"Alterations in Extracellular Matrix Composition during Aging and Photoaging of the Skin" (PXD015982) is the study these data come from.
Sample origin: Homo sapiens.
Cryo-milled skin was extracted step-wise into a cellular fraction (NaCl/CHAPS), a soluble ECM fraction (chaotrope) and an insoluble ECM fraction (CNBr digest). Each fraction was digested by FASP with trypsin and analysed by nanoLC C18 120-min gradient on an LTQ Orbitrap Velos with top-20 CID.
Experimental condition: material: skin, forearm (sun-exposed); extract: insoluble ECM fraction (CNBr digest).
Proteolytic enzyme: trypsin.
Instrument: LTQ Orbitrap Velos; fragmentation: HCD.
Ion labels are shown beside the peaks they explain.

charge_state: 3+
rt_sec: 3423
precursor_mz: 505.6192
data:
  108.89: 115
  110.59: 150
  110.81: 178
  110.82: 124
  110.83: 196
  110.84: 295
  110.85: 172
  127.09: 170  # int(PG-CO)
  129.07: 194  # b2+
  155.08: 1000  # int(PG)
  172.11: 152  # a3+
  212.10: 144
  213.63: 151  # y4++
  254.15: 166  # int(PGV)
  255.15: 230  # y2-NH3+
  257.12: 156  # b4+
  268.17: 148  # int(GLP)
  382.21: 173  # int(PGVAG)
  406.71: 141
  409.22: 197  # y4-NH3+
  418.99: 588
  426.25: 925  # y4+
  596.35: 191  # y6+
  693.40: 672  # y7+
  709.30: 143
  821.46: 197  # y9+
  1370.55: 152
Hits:
1. GAAGLPGVAGAPGLPGPR: fairly high, 90%
PTMs: none; Elemental formula: C67H111N21O19; Theoretical neutral mass: 1513.8365 Da; Bond coverage: 6 of 17; Source protein: Collagen alpha-2(I) chain (COL1A2, P08123); Location: 310-327; Protein's organism: Homo sapiens; Precursor neutral mass: 1513.836 Da; Stretches of unproven order: G1-A2, A3-G4, L5-A9, G10-A11, G13-L14, P15-R18